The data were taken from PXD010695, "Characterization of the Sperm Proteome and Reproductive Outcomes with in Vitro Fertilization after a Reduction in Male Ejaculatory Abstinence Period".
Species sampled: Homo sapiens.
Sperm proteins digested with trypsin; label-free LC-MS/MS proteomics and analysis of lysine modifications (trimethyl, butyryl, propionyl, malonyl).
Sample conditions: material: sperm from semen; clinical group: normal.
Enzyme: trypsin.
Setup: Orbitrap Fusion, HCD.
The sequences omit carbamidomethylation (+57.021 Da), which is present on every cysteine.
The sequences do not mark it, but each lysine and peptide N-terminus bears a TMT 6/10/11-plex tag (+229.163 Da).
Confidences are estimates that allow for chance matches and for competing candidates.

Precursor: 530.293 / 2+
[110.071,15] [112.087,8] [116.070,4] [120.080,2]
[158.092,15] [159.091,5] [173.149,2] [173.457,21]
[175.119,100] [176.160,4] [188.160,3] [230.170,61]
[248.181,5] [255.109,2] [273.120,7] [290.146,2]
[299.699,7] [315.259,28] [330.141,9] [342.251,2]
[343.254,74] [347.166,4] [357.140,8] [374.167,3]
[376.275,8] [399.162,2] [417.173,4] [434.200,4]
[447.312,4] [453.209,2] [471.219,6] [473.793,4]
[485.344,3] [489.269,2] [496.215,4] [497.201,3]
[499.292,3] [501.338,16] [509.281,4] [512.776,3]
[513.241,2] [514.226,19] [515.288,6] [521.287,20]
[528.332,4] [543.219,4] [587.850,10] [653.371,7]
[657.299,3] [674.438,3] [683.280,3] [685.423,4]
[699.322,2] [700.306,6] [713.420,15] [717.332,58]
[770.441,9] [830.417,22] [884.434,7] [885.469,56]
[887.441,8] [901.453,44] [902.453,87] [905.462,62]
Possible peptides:
1) LWPSGDR [firm, 98%]
Mods: only the fixed ones
Explained intensity: 58%
Backbone bonds with an ion: 5 of 6
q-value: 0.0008
From protein: Bifunctional phosphoribosylaminoimidazole carboxylase/phosphoribosylaminoimidazole succinocarboxamide synthetase (PAICS, P22234)
Precursor neutral mass: 1058.571 Da
Explained peaks:
imm R-NH3	112.087
y1-NH3+	158.092
imm W	159.091
y1+	175.119
intact tag	230.170
y2-NH3+	273.120
y2+	290.146
a1+	315.259
y3-NH3+	330.141
b1+	343.254
y3+	347.166
internal PSGD	357.140
y4-NH3+	417.173
y4+	434.200
a2+	501.338
y5-H2O+	513.241
y5-NH3+	514.226
prec-H2O++	521.287
a4+	685.423
y6-H2O+	699.322
y6-NH3+	700.306
b4+	713.420
y6+	717.332
b5+	770.441
b6+	885.469